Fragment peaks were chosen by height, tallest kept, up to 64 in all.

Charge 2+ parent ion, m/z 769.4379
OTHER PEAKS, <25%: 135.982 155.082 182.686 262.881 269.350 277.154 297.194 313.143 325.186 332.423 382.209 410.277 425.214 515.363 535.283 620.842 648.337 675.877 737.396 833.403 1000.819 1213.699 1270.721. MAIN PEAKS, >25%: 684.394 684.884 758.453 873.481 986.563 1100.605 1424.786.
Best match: LGPGLNIDQDVIRK (99%)
Mods: none
Matched intensity: 73%
Backbone bonds with an ion: 9 of 13
Neutral mass: 1536.861 Da
Residues the ladder does not order: Q9-D10, V11-K14
Fragment matches:
515.363	y(4)
758.453	y(6)
873.481	y(7)
986.563	y(8)
1100.605	y(9)
1213.699	y(10)
1270.721	y(11)
684.394	y(12)^2+
1424.786	y(13)
325.186	b(4)
675.877	y(12)-NH3^2+
535.283	b(6)-NH3
297.194	a(4)
155.082	internal-GP
382.209	internal-PGLN

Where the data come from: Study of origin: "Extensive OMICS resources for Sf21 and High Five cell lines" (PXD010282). Species listed for the study: Spodoptera frugiperda and Trichoplusia ni. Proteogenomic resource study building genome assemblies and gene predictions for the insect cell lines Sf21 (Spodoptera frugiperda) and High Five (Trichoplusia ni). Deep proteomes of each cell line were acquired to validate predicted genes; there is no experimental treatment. Sample details: strain: High Five; material: cells; extract: tryptic peptides, high pH reversed-phase prefractionated; method: MaxQuant Andromeda peak list, HCD FTMS. Enzyme used for proteolysis: trypsin. Note that fragments of known charge are reported as if singly charged.